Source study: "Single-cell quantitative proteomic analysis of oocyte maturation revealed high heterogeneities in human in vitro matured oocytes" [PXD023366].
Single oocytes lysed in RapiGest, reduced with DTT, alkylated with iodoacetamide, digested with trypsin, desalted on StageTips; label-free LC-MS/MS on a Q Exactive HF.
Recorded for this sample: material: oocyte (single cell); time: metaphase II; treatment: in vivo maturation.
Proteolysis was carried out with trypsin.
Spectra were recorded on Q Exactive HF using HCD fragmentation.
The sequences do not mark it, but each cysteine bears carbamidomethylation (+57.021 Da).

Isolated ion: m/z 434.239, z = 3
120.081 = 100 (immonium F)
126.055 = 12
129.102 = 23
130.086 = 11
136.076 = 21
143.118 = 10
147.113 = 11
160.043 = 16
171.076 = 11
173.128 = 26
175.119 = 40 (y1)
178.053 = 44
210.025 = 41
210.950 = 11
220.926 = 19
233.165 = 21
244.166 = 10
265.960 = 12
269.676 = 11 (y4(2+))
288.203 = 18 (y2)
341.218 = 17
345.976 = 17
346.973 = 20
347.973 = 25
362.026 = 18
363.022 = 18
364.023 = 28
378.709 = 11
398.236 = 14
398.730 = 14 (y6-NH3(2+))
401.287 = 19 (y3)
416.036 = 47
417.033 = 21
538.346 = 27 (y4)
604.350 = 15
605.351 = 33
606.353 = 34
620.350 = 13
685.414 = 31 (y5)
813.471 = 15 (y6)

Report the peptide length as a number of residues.
Residues: 11.

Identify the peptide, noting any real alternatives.
ESASLQFHILR
Probability: 0.99
Not ruled out: none

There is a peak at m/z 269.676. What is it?
That peak, m/z 269.676, is y4(2+): the last 4 residues (HILR), charge 2+.